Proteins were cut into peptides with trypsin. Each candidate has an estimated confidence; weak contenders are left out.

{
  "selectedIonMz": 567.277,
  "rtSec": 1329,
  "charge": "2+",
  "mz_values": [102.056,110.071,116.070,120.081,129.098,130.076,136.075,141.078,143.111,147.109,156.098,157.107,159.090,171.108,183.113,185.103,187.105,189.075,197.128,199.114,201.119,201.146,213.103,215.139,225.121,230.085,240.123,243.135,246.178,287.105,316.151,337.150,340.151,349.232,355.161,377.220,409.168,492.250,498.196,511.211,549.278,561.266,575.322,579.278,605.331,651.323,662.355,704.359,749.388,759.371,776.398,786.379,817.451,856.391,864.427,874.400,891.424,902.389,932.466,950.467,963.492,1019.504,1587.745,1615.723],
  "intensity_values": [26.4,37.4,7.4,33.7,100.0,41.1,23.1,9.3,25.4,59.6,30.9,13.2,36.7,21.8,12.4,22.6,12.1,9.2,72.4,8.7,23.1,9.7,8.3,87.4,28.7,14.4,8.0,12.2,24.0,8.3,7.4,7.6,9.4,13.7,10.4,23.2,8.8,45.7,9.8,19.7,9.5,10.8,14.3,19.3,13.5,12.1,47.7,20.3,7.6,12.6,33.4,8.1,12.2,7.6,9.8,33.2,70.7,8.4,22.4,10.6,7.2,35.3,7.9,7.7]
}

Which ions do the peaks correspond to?
246.178 (y2 +VK), 377.220 (y3 +M), 492.250 (y4 +D), 605.331 (y5 +I), 662.355 (y6 +G), 776.398 (y7 +N), 891.424 (y8 +D), 243.135 (b2 +EL), 759.371 (y7-NH3), 874.400 (y8-NH3), 225.121 (b2-H2O), 340.151 (b3-H2O), 511.211 (b5-H2O), 102.056 (a1), 215.139 (a2)

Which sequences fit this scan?
ELDNGIDMVK - confident

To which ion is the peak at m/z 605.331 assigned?
Assignment for m/z 605.331: y5, i.e. the last 5 residues (IDMVK), charge 1+.

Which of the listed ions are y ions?
y2, y3, y4, y5, y6, y7 and y8.